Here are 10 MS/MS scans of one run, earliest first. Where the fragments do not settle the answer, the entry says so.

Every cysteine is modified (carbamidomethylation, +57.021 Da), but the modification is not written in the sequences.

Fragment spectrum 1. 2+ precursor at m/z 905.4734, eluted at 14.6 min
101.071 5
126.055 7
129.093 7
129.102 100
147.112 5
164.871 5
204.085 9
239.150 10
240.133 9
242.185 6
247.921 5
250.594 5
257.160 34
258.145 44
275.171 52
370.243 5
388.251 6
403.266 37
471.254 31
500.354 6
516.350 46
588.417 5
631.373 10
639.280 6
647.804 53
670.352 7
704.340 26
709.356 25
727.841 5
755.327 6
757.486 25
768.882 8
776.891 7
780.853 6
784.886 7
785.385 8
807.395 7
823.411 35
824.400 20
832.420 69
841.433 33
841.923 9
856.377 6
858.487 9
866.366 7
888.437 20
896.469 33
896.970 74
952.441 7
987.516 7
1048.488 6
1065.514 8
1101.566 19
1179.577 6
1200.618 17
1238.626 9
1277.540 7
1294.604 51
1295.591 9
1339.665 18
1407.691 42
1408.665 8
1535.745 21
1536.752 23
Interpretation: KLNDTHNELNDIKQK
Estimated confidence: 99%
Competing matches: none
Matched peaks: 101.071 = immonium Q, 129.102 = y1-H2O, 147.112 = y1, 242.185 = b2, 257.160 = y2-H2O, 258.145 = y2-NH3, 275.171 = y2, 370.243 = int. IKQ, 403.266 = y3, 471.254 = b4, 516.350 = y4, 631.373 = y5, 639.280 = b11-NH3++, 647.804 = b11++, 670.352 = y11++, 704.340 = b12++, 709.356 = b6, 784.886 = y13++, 785.385 = y13++ isotope, 823.411 = b7, 832.420 = b14++, 841.433 = y14++, 896.469 = parent-H2O++, 896.970 = parent-NH3++, 952.441 = b8, 1048.488 = b9-NH3, 1065.514 = b9, 1179.577 = b10, 1238.626 = y10, 1294.604 = b11, 1407.691 = b12

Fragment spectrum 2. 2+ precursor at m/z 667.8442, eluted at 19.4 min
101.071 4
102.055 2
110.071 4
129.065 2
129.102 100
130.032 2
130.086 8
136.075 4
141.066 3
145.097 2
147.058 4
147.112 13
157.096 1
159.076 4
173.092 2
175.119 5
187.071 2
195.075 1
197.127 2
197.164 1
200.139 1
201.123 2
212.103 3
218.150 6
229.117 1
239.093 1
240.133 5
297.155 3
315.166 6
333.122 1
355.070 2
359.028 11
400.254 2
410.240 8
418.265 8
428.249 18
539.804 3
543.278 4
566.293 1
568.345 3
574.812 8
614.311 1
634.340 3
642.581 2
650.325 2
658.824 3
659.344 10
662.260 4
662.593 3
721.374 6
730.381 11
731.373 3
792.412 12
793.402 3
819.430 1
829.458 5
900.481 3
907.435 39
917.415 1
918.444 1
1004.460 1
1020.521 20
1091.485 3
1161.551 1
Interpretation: GEKIN[Deamidated]ASTDSLAK
Estimated confidence: 99%
Competing matches: none
Matched peaks: 102.055 = immonium E, 129.102 = y1-H2O, 130.086 = y1-NH3, 147.112 = y1, 159.076 = a2, 187.071 = b2, 200.139 = y2-H2O, 201.123 = y2-NH3, 218.150 = y2, 229.117 = int. IN[Deamidated], 297.155 = b3-H2O, 315.166 = b3, 400.254 = y4-H2O, 410.240 = b4-H2O, 418.265 = y4, 428.249 = b4, 543.278 = b5, 566.293 = y11-NH3++, 574.812 = y11++, 614.311 = b6, 634.340 = y6, 721.374 = y7, 792.412 = y8, 907.435 = y9, 917.415 = b9, 1004.460 = b10, 1020.521 = y10

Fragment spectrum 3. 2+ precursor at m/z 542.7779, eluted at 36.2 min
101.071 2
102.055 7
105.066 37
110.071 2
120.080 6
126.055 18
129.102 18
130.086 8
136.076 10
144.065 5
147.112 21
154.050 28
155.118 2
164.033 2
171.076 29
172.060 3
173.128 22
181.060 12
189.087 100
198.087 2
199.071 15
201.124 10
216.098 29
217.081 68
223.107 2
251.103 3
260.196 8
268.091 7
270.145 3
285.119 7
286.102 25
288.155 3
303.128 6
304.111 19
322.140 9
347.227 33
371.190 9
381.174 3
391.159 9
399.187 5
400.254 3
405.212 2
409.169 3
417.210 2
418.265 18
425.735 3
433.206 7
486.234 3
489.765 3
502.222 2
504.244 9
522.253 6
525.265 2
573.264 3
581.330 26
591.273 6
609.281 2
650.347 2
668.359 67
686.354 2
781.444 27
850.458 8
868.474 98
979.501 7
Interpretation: SQ[Deamidated]SLSYASLK
Estimated confidence: 95%
Competing matches: none
Matched peaks: 129.102 = y1-H2O, 130.086 = y1-NH3, 136.076 = immonium Y, 147.112 = y1, 173.128 = int. SL-CO, 189.087 = a2, 199.071 = b2-H2O, 201.124 = int. SL, 217.081 = b2, 223.107 = int. SY-CO, 251.103 = int. SY, 260.196 = y2, 270.145 = int. SLS-H2O, 286.102 = b3-H2O, 288.155 = int. SLS, 304.111 = b3, 322.140 = int. SYA, 347.227 = y3, 399.187 = b4-H2O, 400.254 = y4-H2O, 409.169 = int. SYAS, 418.265 = y4, 425.735 = y8-H2O++, 581.330 = y5, 650.347 = y6-H2O, 668.359 = y6, 781.444 = y7, 850.458 = y8-H2O, 868.474 = y8, 979.501 = y9-H2O

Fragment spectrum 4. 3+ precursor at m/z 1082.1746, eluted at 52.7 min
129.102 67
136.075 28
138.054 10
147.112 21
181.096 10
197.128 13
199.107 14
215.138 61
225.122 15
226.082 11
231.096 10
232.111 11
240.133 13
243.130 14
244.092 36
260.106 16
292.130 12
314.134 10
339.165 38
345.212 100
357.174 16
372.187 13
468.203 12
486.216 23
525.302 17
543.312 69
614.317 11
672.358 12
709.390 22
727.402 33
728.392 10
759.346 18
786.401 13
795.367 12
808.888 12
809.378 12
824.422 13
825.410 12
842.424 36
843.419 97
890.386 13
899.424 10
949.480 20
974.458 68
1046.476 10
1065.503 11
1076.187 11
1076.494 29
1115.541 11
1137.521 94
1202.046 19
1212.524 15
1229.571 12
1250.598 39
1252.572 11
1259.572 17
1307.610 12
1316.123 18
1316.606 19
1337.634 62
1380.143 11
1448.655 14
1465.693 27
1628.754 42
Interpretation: EINEKIDGSENKCVYQSLYMGNEPTPTK
Estimated confidence: 99%
Competing matches: none
Matched peaks: 129.102 = y1-H2O, 136.075 = immonium Y, 147.112 = y1, 181.096 = int. PT-H2O, 199.107 = int. PT, 215.138 = a2, 225.122 = b2-H2O, 226.082 = int. NE-H2O, 232.111 = int. CV-CO, 243.130 = b2, 244.092 = int. NE, 260.106 = int. CV, 292.130 = int. YQ, 339.165 = b3-H2O, 345.212 = y3, 357.174 = b3, 372.187 = int. NEK, 468.203 = b4-H2O, 486.216 = b4, 525.302 = y5-H2O, 543.312 = y5, 614.317 = b5, 672.358 = y6, 709.390 = b6-H2O, 727.402 = b6, 759.346 = b13++, 786.401 = y7, 808.888 = b14++, 824.422 = b7-H2O, 825.410 = b7-NH3, 842.424 = b7, 843.419 = y8, 974.458 = y9, 1065.503 = y18++, 1076.187 = parent-H2O+++, 1076.494 = parent-NH3+++, 1115.541 = b10, 1137.521 = y10, 1202.046 = y21++, 1212.524 = b11-NH3, 1229.571 = b11, 1250.598 = y11, 1259.572 = y22++, 1307.610 = y23-NH3++, 1316.123 = y23++, 1337.634 = y12, 1380.143 = y24++, 1448.655 = y13-NH3, 1465.693 = y13, 1628.754 = y14

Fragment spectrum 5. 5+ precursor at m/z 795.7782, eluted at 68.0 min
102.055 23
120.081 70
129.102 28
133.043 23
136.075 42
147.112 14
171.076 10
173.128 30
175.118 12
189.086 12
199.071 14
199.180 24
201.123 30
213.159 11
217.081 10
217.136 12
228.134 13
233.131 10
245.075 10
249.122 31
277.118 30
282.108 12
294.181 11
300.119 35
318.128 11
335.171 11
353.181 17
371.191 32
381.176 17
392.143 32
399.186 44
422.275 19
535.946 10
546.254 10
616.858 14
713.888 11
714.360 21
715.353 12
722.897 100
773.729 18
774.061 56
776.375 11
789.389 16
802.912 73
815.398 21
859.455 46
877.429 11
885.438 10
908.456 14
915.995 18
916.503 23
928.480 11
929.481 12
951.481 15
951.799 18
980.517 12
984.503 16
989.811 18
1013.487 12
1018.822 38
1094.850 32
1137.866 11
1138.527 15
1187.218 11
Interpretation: ESTVFEDLSDEAERDEYELLCPDNTRKPVDKFK
Estimated confidence: 99%
Competing matches: none
Matched peaks: 102.055 = a1, 120.081 = immonium F, 129.102 = y1-H2O, 133.043 = immonium C(cam), 136.075 = immonium Y, 147.112 = y1, 173.128 = int. TV-CO, 189.086 = a2, 199.071 = b2-H2O, 201.123 = int. TV, 217.081 = b2, 245.075 = int. ED, 249.122 = int. FE-CO, 277.118 = int. FE, 294.181 = y2, 300.119 = b3-H2O, 318.128 = b3, 392.143 = int. FED, 399.186 = b4-H2O, 422.275 = y3, 546.254 = b5-H2O, 616.858 = y10++, 713.888 = y12-H2O++, 722.897 = y12++, 802.912 = y13++, 859.455 = y14++, 908.456 = y22+++, 915.995 = y15++, 916.503 = y15++ isotope, 980.517 = y16++, 989.811 = y24+++, 1018.822 = y25+++, 1094.850 = y27+++, 1137.866 = y28+++

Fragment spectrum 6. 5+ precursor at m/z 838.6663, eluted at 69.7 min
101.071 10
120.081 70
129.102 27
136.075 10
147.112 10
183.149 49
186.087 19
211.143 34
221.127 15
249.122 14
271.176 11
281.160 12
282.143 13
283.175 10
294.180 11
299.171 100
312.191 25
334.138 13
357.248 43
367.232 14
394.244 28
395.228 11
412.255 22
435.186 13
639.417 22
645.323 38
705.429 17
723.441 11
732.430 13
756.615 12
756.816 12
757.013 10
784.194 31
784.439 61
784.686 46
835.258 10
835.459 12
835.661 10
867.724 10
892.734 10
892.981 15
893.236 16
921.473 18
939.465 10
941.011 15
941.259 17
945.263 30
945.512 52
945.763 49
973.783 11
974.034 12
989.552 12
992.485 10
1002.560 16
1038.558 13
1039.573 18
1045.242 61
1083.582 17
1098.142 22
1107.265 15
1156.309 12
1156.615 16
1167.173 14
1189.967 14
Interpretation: QGLLPLTFADPADYNKIHPVDKLTIQGLKDFTPGKPLK
Estimated confidence: 90%
Competing matches: none
Matched peaks: 101.071 = a1, 120.081 = immonium F, 129.102 = y1-H2O, 136.075 = immonium Y, 147.112 = y1, 183.149 = int. LP-CO, 186.087 = b2, 211.143 = int. LP, 221.127 = int. TF-CO, 249.122 = int. TF, 271.176 = a3, 281.160 = b3-H2O, 282.143 = b3-NH3, 283.175 = int. PGK, 294.180 = int. PLT-H2O, 299.171 = b3, 312.191 = int. PLT, 334.138 = int. FAD, 357.248 = y3, 394.244 = b4-H2O, 395.228 = b4-NH3, 412.255 = b4, 435.186 = int. TFAD, 639.417 = y6, 645.323 = int. PLTFAD, 705.429 = b7-H2O, 723.441 = b7, 732.430 = y20+++, 835.258 = parent-NH3^5, 835.459 = parent-NH3^5 isotope, 835.661 = parent-NH3^5 2nd isotope, 1002.560 = y9, 1038.558 = b10-H2O, 1045.242 = y28+++, 1083.582 = y29+++, 1098.142 = y20++, 1107.265 = y30+++, 1189.967 = y32+++

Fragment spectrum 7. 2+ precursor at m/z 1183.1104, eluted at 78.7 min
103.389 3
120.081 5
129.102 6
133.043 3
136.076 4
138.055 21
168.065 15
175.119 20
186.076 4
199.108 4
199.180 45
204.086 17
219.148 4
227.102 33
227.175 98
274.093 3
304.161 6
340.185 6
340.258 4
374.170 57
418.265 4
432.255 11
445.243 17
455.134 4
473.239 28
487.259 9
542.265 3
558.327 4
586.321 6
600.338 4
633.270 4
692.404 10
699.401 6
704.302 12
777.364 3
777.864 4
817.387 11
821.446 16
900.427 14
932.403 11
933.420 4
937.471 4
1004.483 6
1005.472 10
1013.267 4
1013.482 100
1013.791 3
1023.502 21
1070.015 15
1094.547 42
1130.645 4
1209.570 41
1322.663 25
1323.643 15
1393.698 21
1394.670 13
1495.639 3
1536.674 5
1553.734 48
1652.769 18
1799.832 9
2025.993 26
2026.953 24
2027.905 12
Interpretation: LIIPEFVCALDASDEFLKER
Estimated confidence: 99%
Competing matches: none
Matched peaks: 120.081 = immonium F, 133.043 = immonium C(cam), 175.119 = y1, 199.108 = int. PE-CO, 199.180 = a2, 227.102 = int. PE, 227.175 = b2, 304.161 = y2, 340.185 = int. IPE, 340.258 = b3, 374.170 = int. PEF, 432.255 = y3, 473.239 = int. PEFV, 633.270 = int. PEFVC, 692.404 = y5, 704.302 = int. PEFVCA, 777.364 = y13++, 777.864 = y13++ isotope, 821.446 = y6, 900.427 = y15++, 1004.483 = y17-H2O++, 1013.482 = y17++, 1023.502 = y8, 1070.015 = y18++, 1094.547 = y9, 1209.570 = y10, 1322.663 = y11, 1393.698 = y12, 1536.674 = y13-NH3, 1553.734 = y13, 1652.769 = y14, 1799.832 = y15, 2025.993 = y17

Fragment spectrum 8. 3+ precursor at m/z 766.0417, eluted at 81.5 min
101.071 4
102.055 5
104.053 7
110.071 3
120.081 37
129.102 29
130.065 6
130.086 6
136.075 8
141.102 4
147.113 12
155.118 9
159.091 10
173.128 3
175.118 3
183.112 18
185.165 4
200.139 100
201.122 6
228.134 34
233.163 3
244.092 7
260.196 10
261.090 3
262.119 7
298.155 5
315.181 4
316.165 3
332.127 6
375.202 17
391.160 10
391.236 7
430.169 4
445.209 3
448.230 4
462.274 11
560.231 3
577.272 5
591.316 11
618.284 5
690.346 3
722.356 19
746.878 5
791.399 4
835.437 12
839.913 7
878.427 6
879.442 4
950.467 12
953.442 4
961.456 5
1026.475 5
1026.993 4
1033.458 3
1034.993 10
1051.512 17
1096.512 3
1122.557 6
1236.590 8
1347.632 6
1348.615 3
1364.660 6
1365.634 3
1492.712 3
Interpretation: NLFNQ[Deamidated]WKQNATDIMEAMLK
Estimated confidence: 50%
Competing matches: NLFN[Deamidated]QWKQNATDIMEAMLK (prob. 45%)
Matched peaks under the best match: 101.071 = immonium Q, 102.055 = immonium E, 104.053 = immonium M, 120.081 = immonium F, 129.102 = y1-H2O, 130.086 = y1-NH3, 147.113 = y1, 159.091 = immonium W, 200.139 = a2, 228.134 = b2, 244.092 = int. NQ[Deamidated], 260.196 = y2, 261.090 = int. ME, 262.119 = int. FN, 315.181 = int. WK, 332.127 = int. MEA, 375.202 = b3, 391.160 = int. FNQ[Deamidated], 391.236 = y3, 430.169 = int. NQ[Deamidated]W, 445.209 = int. IMEA, 462.274 = y4, 591.316 = y5, 618.284 = b5, 722.356 = y6, 746.878 = y13++, 835.437 = y7, 839.913 = y14++, 950.467 = y8, 953.442 = b16++, 961.456 = y16++, 1026.475 = y17-NH3++, 1034.993 = y17++, 1051.512 = y9, 1122.557 = y10, 1236.590 = y11, 1347.632 = y12-NH3, 1364.660 = y12

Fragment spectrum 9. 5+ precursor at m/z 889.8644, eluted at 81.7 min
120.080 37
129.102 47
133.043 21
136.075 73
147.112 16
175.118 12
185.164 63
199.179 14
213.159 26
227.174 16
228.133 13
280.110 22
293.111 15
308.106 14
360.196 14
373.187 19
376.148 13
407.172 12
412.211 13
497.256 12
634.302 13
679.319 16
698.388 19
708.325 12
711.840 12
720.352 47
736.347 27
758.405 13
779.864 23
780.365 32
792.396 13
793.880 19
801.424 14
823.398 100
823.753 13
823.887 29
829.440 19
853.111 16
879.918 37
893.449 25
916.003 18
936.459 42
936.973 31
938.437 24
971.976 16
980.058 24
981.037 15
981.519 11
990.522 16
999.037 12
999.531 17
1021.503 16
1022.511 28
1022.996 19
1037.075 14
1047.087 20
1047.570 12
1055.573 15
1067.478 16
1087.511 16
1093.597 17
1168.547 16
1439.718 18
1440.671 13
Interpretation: Q[Deamidated]KAEADKNDKSVKDLVILLYETALLSSGFSLEDPQTHANR
Estimated confidence: 45%
Competing matches: QKAEADKN[Deamidated]DKSVKDLVILLYETALLSSGFSLEDPQTHANR (prob. 40%)
Matched peaks under the best match: 120.080 = immonium F, 136.075 = immonium Y, 175.118 = y1, 185.164 = int. LV-CO, 199.179 = int. IL-CO, 213.159 = int. LV, 227.174 = int. IL, 293.111 = int. YE, 360.196 = y3, 412.211 = y7++, 497.256 = y4, 634.302 = y11++, 736.347 = y13++, 758.405 = b20+++, 779.864 = y14++, 780.365 = y14++ isotope, 801.424 = b21+++, 823.398 = y7, 879.918 = y16++, 936.459 = y17++, 938.437 = y8, 971.976 = y18++, 990.522 = b18-NH3++, 999.037 = b18++, 999.531 = b18++ isotope, 1022.511 = y19++, 1047.087 = b19-NH3++, 1055.573 = b19++, 1067.478 = y9, 1168.547 = y21++

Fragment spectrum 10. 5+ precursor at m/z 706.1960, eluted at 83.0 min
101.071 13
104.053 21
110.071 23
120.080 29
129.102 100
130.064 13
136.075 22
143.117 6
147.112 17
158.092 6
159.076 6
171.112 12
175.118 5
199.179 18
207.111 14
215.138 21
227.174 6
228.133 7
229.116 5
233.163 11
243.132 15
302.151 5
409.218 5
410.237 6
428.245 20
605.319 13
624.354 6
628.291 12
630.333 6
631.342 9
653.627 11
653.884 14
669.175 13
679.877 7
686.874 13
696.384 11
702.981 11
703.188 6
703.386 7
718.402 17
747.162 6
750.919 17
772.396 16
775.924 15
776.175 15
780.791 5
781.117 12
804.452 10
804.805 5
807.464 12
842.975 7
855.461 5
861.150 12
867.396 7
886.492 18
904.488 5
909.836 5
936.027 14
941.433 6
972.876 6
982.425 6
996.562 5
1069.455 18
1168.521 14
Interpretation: GEKINASTDSLAKDLIVSALKLIQYHLTQQTK
Estimated confidence: 90%
Competing matches: none
Matched peaks: 101.071 = immonium Q, 110.071 = immonium H, 129.102 = y1-H2O, 136.075 = immonium Y, 147.112 = y1, 159.076 = a2, 410.237 = b4-H2O, 428.245 = b4, 605.319 = y5, 624.354 = y16+++, 630.333 = y10++, 686.874 = y11++, 718.402 = y6, 750.919 = y12++, 772.396 = b15++, 780.791 = y20+++, 804.452 = y21+++, 807.464 = y13++, 842.975 = y14++, 855.461 = y7, 886.492 = y15++, 936.027 = y16++

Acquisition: The sample originates from Homo sapiens. Sample details: material: ejaculated spermatozoa. Digestion protease: trypsin. Acquired with HCD fragmentation.